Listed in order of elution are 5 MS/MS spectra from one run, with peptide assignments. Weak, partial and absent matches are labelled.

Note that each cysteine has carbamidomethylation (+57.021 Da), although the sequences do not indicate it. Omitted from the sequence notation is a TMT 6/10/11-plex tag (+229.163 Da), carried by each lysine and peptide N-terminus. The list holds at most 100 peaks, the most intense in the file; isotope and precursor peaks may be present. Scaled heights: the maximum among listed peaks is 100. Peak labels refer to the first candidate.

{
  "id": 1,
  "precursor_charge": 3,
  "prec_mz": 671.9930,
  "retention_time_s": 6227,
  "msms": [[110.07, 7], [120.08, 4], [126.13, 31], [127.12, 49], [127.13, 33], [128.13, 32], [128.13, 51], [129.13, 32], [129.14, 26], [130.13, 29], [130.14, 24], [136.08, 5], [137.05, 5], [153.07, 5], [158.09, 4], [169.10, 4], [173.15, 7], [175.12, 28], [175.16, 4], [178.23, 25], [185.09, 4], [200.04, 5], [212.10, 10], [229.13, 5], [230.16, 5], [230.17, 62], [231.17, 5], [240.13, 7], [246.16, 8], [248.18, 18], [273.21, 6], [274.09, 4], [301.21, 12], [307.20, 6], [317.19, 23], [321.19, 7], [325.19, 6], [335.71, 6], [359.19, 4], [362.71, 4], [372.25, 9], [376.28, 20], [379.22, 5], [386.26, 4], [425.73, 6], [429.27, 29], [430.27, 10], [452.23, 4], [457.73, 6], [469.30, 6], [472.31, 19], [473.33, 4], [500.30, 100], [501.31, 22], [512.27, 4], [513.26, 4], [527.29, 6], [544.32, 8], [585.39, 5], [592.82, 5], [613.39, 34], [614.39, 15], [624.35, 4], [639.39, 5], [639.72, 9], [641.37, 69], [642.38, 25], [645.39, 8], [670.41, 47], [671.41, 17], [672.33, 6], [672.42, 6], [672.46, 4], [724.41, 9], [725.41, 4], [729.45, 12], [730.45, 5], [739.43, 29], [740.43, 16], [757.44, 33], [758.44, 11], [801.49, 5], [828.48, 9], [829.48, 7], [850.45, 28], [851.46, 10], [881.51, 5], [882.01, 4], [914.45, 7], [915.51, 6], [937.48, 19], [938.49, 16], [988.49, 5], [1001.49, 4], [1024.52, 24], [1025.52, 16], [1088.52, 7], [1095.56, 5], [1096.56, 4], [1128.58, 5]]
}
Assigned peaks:
* 175.12 = y1 +R
* 246.16 = y2 +A
* 317.19 = y3 +A
* 430.27 = y4 +L
* 544.32 = y5 +N
* 641.37 = y6 +P
* 321.19 = y6++
* 301.21 = b1 +A
* 372.25 = b2 +A
* 429.27 = b3 +G
* 500.30 = b4 +A
* 613.39 = b5 +L
* 757.44 = b7 +GS
* 828.48 = b8 +A
* 915.51 = b9 +S
* 158.09 = y1-NH3
* 229.13 = y2-NH3
* 527.29 = y5-NH3
* 624.35 = y6-NH3
* 724.41 = y7-CH4SO
* 914.45 = y9-H3PO4
* 457.73 = y9-H3PO4++
* 1001.49 = y10-H3PO4
* 1088.52 = y11-H3PO4
* 739.43 = b7-H2O
* 1128.58 = b12-H3PO4
* 273.21 = a1
* 472.31 = a4
* 585.39 = a5
* 729.45 = a7
* 212.10 = internal PN
* 325.19 = internal PNL
* 230.17 = whole tag
* 126.13 = tag reporter
* 127.12 = tag reporter
* 127.13 = tag reporter
* 128.13 = tag reporter
* 128.13 = tag reporter
* 129.13 = tag reporter
* 129.14 = tag reporter
* 130.13 = tag reporter
* 130.14 = tag reporter
* 231.17 = whole tag 13C
* 501.31 = b4 13C
* 614.39 = b5 13C
* 642.38 = y6 13C
* 725.41 = y7-CH4SO 13C
* 730.45 = a7 13C
* 740.43 = b7-H2O 13C
* 758.44 = b7 13C
* 829.48 = b8 13C
Sequences that fit:
1. AAGALGSASSGS[+79.9663]M[+15.9949]PNLAAR: 95%
Precursor mass error: +0.9 ppm | Backbone bonds with an ion: 14 of 18

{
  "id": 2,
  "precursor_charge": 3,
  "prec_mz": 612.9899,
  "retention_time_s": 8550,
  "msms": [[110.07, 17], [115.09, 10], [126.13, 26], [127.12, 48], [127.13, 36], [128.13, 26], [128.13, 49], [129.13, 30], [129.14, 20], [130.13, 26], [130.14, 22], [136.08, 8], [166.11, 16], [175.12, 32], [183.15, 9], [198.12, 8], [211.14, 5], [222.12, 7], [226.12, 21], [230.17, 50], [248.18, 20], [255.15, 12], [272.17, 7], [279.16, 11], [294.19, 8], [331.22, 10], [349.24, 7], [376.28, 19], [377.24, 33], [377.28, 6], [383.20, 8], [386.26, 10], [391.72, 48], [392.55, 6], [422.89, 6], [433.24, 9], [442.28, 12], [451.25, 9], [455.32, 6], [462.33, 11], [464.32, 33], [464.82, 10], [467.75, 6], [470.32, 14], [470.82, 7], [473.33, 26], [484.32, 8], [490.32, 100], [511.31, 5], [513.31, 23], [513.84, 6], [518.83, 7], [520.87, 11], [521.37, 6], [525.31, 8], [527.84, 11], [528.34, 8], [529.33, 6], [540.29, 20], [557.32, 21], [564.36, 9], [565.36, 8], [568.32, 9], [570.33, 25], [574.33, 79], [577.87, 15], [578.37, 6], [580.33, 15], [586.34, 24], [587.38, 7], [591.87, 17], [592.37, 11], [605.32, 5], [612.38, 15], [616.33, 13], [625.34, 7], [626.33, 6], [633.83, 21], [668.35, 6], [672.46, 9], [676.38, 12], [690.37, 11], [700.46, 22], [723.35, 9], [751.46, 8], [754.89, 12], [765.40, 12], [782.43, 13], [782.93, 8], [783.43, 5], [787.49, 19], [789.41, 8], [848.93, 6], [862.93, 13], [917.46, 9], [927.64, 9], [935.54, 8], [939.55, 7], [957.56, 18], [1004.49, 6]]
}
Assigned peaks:
* 175.12 = y1 +R
* 331.22 = y2 +R
* 166.11 = y2++
* 557.32 = y4 +PE
* 279.16 = y4++
* 782.43 = y6 +PQ
* 391.72 = y6++
* 377.24 = b1 +F
* 490.32 = b2 +L
* 587.38 = b3 +P
* 700.46 = b4 +I
* 787.49 = b5 +S
* 222.12 = y3-NH3++
* 540.29 = y4-NH3
* 668.35 = y5-NH3
* 765.40 = y6-NH3
* 383.20 = y6-NH3++
* 433.24 = y7-H3PO4++
* 625.34 = y11-H3PO4++
* 957.56 = b7-H3PO4
* 349.24 = a1
* 462.33 = a2
* 672.46 = a4
* 580.33 = precursor-H3PO4+++
* 230.17 = whole tag
* 126.13 = tag reporter
* 127.12 = tag reporter
* 127.13 = tag reporter
* 128.13 = tag reporter
* 128.13 = tag reporter
* 129.13 = tag reporter
* 129.14 = tag reporter
* 130.13 = tag reporter
* 130.14 = tag reporter
* 783.43 = y6 13C
Sequences that fit:
1. FLPISST[+79.9663]PQPERR: 95%
Precursor mass error: -1.0 ppm | Backbone bonds with an ion: 9 of 12

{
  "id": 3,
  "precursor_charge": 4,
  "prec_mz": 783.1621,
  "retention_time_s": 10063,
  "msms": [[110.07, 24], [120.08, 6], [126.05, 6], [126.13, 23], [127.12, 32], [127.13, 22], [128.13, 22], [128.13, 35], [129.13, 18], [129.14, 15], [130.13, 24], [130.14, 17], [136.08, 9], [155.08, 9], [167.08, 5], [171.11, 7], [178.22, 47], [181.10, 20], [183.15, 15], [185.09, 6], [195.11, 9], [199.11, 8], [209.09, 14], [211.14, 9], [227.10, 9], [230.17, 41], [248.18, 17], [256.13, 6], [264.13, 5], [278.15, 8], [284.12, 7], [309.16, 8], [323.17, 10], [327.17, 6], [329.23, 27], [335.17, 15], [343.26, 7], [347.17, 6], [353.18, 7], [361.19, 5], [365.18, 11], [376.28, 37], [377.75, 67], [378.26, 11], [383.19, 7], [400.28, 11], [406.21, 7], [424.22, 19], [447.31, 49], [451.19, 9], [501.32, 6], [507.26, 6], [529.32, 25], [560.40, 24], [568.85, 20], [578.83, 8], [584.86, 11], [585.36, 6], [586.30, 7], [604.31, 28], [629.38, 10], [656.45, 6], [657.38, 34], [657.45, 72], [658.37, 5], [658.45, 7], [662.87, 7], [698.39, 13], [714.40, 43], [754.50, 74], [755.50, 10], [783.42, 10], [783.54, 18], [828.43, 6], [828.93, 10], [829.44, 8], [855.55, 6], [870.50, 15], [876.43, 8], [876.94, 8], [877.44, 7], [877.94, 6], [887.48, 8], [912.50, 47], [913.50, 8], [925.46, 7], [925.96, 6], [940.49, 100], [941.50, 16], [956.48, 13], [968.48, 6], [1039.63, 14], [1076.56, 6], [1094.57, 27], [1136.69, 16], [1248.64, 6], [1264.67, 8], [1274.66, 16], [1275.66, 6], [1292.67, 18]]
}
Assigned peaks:
* 376.28 = y1 +K
* 447.31 = y2 +A
* 560.40 = y3 +L
* 657.45 = y4 +P
* 329.23 = y4++
* 754.50 = y5 +P
* 377.75 = y5++
* 855.55 = y6 +T
* 1039.63 = y8 +PS
* 1136.69 = y9 +P
* 568.85 = y9++
* 343.26 = b1 +L
* 400.28 = b2 +G
* 529.32 = b3 +E
* 657.38 = b4 +Q
* 714.40 = b5 +G
* 940.49 = b7 +PE
* 1094.57 = b9 +PG
* 1292.67 = b11 +PT
* 870.50 = y15-H3PO4++
* 1076.56 = b9-H2O
* 1274.66 = b11-H2O
* 501.32 = a3
* 629.38 = a4
* 912.50 = a7
* 1264.67 = a11
* 155.08 = internal GP
* 167.08 = internal PS-H2O
* 171.11 = internal PT-CO
* 181.10 = internal PT-H2O
* 183.15 = internal PL-CO
* 185.09 = internal PS
* 195.11 = internal PP
* 199.11 = internal PT
* 209.09 = internal PE-H2O
* 211.14 = internal PL
* 227.10 = internal PE
* 256.13 = internal GPT
* 284.12 = internal GPE
* 323.17 = internal PPQ
* 353.18 = internal PGPT
* 383.19 = internal TPPS
* 424.22 = internal TPPQ
* 230.17 = whole tag
* 126.13 = tag reporter
* 127.12 = tag reporter
* 127.13 = tag reporter
* 128.13 = tag reporter
* 128.13 = tag reporter
* 129.13 = tag reporter
* 129.14 = tag reporter
* 130.13 = tag reporter
* 130.14 = tag reporter
* 378.26 = y5++ 13C
* 658.37 = b4 13C
* 658.45 = y4 13C
* 755.50 = y5 13C
* 913.50 = a7 13C
* 941.50 = b7 13C
* 1275.66 = b11-H2O 13C
Sequences that fit:
1. LGEQGPEPGPTPPQT[+79.9663]PTPPSTPPLAK: 65%
2. LGEQGPEPGPTPPQTPT[+79.9663]PPSTPPLAK: 35%

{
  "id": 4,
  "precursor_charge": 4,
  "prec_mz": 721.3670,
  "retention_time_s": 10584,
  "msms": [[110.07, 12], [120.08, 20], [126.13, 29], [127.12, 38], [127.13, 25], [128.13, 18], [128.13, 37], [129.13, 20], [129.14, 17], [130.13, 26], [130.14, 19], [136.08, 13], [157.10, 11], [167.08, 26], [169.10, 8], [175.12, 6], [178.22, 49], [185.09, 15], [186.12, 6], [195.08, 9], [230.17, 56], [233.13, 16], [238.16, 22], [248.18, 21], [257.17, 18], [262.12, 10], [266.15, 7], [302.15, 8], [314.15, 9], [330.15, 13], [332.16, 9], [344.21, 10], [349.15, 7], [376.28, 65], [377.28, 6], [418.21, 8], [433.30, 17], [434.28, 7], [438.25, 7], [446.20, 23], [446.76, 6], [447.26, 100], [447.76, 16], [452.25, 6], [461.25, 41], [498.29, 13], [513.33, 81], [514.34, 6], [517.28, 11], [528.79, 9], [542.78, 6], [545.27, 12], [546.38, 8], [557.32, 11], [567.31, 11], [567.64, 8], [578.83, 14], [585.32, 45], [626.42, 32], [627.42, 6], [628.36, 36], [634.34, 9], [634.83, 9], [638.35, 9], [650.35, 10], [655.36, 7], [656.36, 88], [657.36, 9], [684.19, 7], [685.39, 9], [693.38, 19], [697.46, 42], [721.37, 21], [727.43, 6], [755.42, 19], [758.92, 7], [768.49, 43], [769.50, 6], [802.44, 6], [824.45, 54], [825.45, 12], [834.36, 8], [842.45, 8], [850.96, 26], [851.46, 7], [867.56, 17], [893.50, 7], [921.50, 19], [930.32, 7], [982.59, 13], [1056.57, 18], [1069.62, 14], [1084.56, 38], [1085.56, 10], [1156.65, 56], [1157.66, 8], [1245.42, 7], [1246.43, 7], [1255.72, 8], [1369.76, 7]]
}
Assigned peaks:
* 376.28 = y1 +K
* 513.33 = y2 +H
* 257.17 = y2++
* 626.42 = y3 +L
* 697.46 = y4 +A
* 768.49 = y5 +A
* 867.56 = y6 +V
* 434.28 = y6++
* 982.59 = y7 +D
* 1069.62 = y8 +S
* 1156.65 = y9 +S
* 578.83 = y9++
* 1255.72 = y10 +V
* 628.36 = y10++
* 1369.76 = y11 +N
* 685.39 = y11++
* 758.92 = y12++ +F
* 802.44 = y13++ +S
* 850.96 = y14++ +P
* 344.21 = b2 +GG
* 498.29 = b4 +PG
* 585.32 = b5 +S
* 656.36 = b6 +A
* 755.42 = b7 +V
* 842.45 = y14-NH3++
* 567.31 = b5-H2O
* 638.35 = b6-H2O
* 824.45 = b8-H3PO4
* 921.50 = b9-H3PO4
* 1084.56 = b10-H3PO4
* 557.32 = a5
* 727.43 = a7
* 721.37 = precursor++++
* 157.10 = internal PS-CO
* 167.08 = internal PS-H2O
* 185.09 = internal PS
* 262.12 = internal FN
* 314.15 = internal PSF-H2O
* 332.16 = internal PSF
* 349.15 = internal SFN
* 446.20 = internal PSFN
* 545.27 = internal PSFNV
* 110.07 = Imm-H
* 120.08 = Imm-F
* 136.08 = Imm-Y
* 230.17 = whole tag
* 126.13 = tag reporter
* 127.12 = tag reporter
* 127.13 = tag reporter
* 128.13 = tag reporter
* 128.13 = tag reporter
* 129.13 = tag reporter
* 129.14 = tag reporter
* 130.13 = tag reporter
* 130.14 = tag reporter
* 377.28 = y1 13C
* 514.34 = y2 13C
* 627.42 = y3 13C
* 657.36 = b6 13C
* 769.50 = y5 13C
* 825.45 = b8-H3PO4 13C
* 851.46 = y14++ 13C
* 1085.56 = b10-H3PO4 13C
* 1157.66 = y9 13C
Sequences that fit:
1. GGPGSAVS[+79.9663]PYPSFNVSSDVAALHK: 99%
Precursor mass error: -1.0 ppm | Backbone bonds with an ion: 19 of 23

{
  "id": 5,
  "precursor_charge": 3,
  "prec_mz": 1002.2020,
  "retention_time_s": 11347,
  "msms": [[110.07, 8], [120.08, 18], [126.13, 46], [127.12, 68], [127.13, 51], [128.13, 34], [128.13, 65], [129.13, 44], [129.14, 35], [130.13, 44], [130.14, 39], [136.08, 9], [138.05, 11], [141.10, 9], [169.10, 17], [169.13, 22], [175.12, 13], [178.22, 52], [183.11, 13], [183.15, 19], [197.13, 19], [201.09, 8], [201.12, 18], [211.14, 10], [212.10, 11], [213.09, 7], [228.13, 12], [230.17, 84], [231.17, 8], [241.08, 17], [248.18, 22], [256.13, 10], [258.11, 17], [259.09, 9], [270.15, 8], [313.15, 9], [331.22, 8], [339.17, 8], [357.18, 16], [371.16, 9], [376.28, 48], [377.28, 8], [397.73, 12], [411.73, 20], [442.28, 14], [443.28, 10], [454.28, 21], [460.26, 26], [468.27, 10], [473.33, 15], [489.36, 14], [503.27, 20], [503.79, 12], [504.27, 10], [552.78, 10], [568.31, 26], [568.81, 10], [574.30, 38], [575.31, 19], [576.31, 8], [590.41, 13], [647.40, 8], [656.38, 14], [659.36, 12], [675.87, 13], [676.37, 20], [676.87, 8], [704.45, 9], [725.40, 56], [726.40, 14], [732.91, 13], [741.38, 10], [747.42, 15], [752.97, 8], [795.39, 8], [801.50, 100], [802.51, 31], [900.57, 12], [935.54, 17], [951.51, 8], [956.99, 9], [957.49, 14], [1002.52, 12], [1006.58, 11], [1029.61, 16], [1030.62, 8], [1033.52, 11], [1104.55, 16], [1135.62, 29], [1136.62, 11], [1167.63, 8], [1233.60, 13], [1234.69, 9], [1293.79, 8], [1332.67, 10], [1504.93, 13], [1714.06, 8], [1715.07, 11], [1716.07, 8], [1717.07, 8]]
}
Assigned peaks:
* 376.28 = y1 +K
* 489.36 = y2 +L
* 590.41 = y3 +T
* 704.45 = y4 +N
* 801.50 = y5 +P
* 900.57 = y6 +V
* 1029.61 = y7 +E
* 331.22 = b1 +T
* 460.26 = b2 +E
* 656.38 = b4 +PV
* 1033.52 = b7 +S[+79.9663]PL
* 1104.55 = b8 +A
* 1233.60 = b9 +E
* 1332.67 = b10 +V
* 442.28 = y6-NH3++
* 725.40 = b5-H3PO4
* 935.54 = b7-H3PO4
* 1006.58 = b8-H3PO4
* 1135.62 = b9-H3PO4
* 1234.69 = b10-H3PO4
* 313.15 = internal PNT
* 339.17 = internal EVQ-H2O
* 357.18 = internal EVQ
* 230.17 = whole tag
* 126.13 = tag reporter
* 127.12 = tag reporter
* 127.13 = tag reporter
* 128.13 = tag reporter
* 128.13 = tag reporter
* 129.13 = tag reporter
* 129.14 = tag reporter
* 130.13 = tag reporter
* 130.14 = tag reporter
* 231.17 = whole tag 13C
* 377.28 = y1 13C
* 726.40 = b5-H3PO4 13C
* 802.51 = y5 13C
* 1030.62 = y7 13C
* 1136.62 = b9-H3PO4 13C
Sequences that fit:
1. TEPVS[+79.9663]PLAEVQEVSTVEVPNTLK: 99%
Precursor mass error: +0.6 ppm | Backbone bonds with an ion: 14 of 22

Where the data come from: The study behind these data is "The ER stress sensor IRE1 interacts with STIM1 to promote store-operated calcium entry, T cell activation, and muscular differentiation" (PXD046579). The sample under study is from Mus musculus. Lysis, trypsin digestion, TMT labelling, pooling, Fe-NTA phosphopeptide enrichment; nanoLC C18 180 min gradient on Orbitrap Fusion Lumos, DDA with HCD MS2 in Orbitrap. Experimental condition: strain: mouse embryonic fibroblasts; material: cells; medium: 25 mM glucose medium; extract: Fe-NTA phosphopeptide enrichment; mixed genotypes: IRE1 knockout and IRE1 knockout with IRE1-HA re-expression. The proteins were cleaved with trypsin. Spectra were acquired by HCD fragmentation; the instrument was Orbitrap Fusion Lumos.